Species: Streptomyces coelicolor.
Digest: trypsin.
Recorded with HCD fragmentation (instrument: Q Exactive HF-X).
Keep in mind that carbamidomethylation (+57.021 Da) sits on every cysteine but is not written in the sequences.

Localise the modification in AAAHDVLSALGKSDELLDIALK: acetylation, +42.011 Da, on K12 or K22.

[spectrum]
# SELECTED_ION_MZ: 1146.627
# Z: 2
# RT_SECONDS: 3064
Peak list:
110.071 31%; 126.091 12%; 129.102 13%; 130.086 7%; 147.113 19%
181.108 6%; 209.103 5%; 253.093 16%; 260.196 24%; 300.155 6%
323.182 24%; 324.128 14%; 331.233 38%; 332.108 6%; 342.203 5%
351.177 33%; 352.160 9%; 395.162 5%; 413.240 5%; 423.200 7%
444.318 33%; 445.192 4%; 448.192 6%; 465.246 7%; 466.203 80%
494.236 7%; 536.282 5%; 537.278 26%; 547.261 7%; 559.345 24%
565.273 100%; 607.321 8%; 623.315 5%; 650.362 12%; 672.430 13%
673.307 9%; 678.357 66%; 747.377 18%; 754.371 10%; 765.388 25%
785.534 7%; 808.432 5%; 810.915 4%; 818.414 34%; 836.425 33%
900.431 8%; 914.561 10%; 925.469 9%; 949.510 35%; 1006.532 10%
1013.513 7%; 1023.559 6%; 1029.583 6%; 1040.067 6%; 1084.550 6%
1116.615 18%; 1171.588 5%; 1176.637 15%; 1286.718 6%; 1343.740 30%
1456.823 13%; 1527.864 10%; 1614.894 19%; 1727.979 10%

K12 is the modified position, so the peptide reads AAAHDVLSALGK[+42.0106]SDELLDIALK. K12 fits y2 at 260.196, y3 at 331.233 and y4 at 444.318; the alternative, K22, fails to.

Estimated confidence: 99%
Explained peaks: 147.113 is y1 +K; 260.196 is y2 +L; 331.233 is y3 +A; 444.318 is y4 +I; 559.345 is y5 +D; 672.430 is y6 +L; 914.561 is y8 +EL; 1029.583 is y9 +D; 1116.615 is y10 +S; 1286.718 is y11 +K[+42.0106]; 1343.740 is y12 +G; 1456.823 is y13 +L; 1527.864 is y14 +A; 1614.894 is y15 +S; 1727.979 is y16 +L; 1040.067 is y19++ +HDV; 351.177 is b4; 466.203 is b5 +D; 565.273 is b6 +V; 678.357 is b7 +L; 765.388 is b8 +S; 836.425 is b9 +A; 949.510 is b10 +L; 1006.532 is b11 +G; 1176.637 is b12 +K[+42.0106]; 754.371 is b15++ +SDE; 810.915 is b16++ +L; 129.102 is y1-H2O; 130.086 is y1-NH3; 448.192 is b5-H2O; 547.261 is b6-H2O; 747.377 is b8-H2O; 818.414 is b9-H2O; 323.182 is a4; 537.278 is a6; 650.362 is a7; 808.432 is a9; 181.108 is internal AH-CO; 209.103 is internal AH; 253.093 is internal HD; 300.155 is internal DIA; 324.128 is internal AHD; 332.108 is internal SDE; 342.203 is internal LLD; 352.160 is internal HDV; 413.240 is internal LDIA; 423.200 is internal AHDV; 445.192 is internal SDEL; 465.246 is internal HDVL; 110.071 is imm(H); 126.091 is imm(K(ac)-NH3)